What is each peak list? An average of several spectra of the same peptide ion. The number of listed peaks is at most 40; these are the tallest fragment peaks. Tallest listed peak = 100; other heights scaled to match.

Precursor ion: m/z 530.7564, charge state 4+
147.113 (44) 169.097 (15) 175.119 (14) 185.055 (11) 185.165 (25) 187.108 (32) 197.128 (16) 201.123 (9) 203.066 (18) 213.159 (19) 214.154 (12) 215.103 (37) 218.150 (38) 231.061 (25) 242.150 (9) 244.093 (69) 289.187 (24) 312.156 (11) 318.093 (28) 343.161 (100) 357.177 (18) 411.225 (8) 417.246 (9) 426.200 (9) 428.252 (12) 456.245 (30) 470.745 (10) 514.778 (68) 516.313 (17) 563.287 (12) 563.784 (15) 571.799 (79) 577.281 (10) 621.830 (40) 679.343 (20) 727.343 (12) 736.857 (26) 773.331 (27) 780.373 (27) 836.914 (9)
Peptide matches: {"VDQLS[Carbamyl]NDVNAM[Oxidation]RSDVQAAK": "90%"}
Theoretical neutral mass: 2118.9964 Da; Explained intensity: 37%; Protein: Major outer membrane lipoprotein Lpp (lpp, P69776); Protein positions: 41-59; Residues the ladder does not order: V1-D2, S5-D14
Assigned peaks: {"147.113": "y1", "187.108": "a2", "201.123": "y2-NH3", "215.103": "b2", "218.150": "y2", "289.187": "y3", "343.161": "b3", "357.177": "internal DQL", "417.246": "y4", "428.252": "a4", "456.245": "b4", "516.313": "y5"}

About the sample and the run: Sample from Escherichia coli. Method used for fragmentation: HCD.